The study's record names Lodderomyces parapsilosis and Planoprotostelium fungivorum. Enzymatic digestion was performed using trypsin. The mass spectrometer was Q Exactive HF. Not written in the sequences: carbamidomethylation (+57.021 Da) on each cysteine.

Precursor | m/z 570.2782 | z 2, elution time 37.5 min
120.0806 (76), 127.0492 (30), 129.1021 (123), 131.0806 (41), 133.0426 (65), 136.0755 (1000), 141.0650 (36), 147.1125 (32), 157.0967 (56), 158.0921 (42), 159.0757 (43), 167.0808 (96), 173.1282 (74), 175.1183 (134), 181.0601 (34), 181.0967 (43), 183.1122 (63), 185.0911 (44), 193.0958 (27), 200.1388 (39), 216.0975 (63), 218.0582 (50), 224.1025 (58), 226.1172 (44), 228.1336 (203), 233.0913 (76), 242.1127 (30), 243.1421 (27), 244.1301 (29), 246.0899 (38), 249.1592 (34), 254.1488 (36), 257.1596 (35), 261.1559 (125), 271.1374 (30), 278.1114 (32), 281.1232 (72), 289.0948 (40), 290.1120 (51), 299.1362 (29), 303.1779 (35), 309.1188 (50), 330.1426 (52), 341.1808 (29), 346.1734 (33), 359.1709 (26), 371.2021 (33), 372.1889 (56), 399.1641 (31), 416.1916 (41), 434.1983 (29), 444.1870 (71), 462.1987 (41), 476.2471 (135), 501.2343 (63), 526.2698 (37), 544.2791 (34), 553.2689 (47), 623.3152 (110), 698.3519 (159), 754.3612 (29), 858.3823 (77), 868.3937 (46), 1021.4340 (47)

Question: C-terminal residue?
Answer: K = lysine.

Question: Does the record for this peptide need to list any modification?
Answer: No, none to report.

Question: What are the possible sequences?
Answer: ASLNMFSQNK
Chance of being right: 0.99
Could also be: none found

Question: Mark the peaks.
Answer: y1 (147.1125), y2 (261.1559), y4 (476.2471), y5 (623.3152), y6 (754.3612), y7 (868.3937), b2 (159.0757), y1-H2O (129.1021), y2-NH3 (244.1301), y3-H2O (371.2021), y3-NH3 (372.1889), b2-H2O (141.0650), b3-H2O (254.1488), a2 (131.0806), imm. F (120.0806)